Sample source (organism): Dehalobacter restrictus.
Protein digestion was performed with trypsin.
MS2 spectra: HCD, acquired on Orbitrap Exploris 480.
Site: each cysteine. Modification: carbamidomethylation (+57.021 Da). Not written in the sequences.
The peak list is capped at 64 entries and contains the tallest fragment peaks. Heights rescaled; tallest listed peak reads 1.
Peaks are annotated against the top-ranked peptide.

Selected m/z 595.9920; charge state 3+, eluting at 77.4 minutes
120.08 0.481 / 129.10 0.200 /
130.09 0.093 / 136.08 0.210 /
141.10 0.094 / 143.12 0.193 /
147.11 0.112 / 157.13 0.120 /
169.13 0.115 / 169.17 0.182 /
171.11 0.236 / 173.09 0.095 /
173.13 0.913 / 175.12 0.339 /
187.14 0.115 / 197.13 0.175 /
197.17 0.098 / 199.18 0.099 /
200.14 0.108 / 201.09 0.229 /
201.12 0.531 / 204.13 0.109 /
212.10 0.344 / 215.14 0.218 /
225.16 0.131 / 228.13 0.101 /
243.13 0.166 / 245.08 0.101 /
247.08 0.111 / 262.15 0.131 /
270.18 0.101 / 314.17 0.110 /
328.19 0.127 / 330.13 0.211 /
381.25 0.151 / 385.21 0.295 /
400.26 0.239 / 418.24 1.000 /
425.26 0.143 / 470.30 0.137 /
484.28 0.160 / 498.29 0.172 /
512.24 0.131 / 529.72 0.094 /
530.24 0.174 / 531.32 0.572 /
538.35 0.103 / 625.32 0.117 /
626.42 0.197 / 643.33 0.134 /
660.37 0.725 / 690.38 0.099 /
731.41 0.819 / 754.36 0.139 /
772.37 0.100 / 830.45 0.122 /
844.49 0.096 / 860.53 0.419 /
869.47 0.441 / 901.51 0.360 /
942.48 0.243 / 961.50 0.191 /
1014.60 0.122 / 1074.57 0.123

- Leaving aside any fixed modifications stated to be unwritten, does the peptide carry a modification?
  Negative.

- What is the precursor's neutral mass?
  It comes to 1784.954 Da, via (m/z − 1.00728) × 3.

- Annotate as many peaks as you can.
  143.12 → internal LG-CO
171.11 → internal LG
173.09 → internal EA-CO
173.13 → a2
175.12 → y1
201.09 → internal EA
201.12 → b2
215.14 → internal IE-CO
243.13 → internal IE
262.15 → y2
270.18 → internal LGV
314.17 → internal EAI
330.13 → internal EEA
418.24 → y4
512.24 → b5-H2O
530.24 → b5
531.32 → y5
625.32 → b6-H2O
643.33 → b6
660.37 → y6
731.41 → y7
754.36 → b7-H2O
772.37 → b7
844.49 → y8
901.51 → y9
942.48 → b9
1014.60 → y10

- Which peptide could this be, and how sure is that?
  #1 TVEEAIELGLAELGVSR: 99%